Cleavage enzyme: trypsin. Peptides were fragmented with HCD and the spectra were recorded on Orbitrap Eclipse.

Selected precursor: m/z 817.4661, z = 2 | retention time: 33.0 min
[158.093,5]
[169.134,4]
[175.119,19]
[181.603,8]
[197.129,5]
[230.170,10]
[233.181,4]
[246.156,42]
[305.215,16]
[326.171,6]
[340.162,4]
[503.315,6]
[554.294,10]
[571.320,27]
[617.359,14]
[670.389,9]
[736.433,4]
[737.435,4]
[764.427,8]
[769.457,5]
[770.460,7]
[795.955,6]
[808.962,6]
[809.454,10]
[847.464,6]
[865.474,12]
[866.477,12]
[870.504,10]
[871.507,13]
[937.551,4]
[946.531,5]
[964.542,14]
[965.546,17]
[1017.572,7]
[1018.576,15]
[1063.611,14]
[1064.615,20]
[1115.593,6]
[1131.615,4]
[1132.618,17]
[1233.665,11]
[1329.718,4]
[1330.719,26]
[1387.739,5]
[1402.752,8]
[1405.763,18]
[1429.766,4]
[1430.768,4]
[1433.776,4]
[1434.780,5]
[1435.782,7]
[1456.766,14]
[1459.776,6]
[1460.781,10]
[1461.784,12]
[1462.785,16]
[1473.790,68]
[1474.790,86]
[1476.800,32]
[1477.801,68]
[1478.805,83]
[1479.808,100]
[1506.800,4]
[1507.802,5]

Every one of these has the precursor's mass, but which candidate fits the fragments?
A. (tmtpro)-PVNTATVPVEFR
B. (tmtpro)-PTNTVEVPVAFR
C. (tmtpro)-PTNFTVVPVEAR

The answer is C. Count of matched b and y ions: 2 for A, 6 for B and 14 for C.

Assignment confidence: 99%
Interpreted peaks: 175.119 is y1 +R | 246.156 is y2 +A | 571.320 is y5 +PVE | 670.389 is y6 +V | 769.457 is y7 +V | 870.504 is y8 +T | 1017.572 is y9 +F | 1131.615 is y10 +N | 503.315 is b2 +(tmtpro)-PT | 617.359 is b3 +N | 764.427 is b4 +F | 865.474 is b5 +T | 964.542 is b6 +V | 1063.611 is b7 +V | 158.093 is y1-NH3 | 554.294 is y5-NH3 | 847.464 is b5-H2O | 946.531 is b6-H2O | 736.433 is a4 | 326.171 is PVE internal | 305.215 is cleaved tag | 866.477 is b5 iso1 | 965.546 is b6 iso1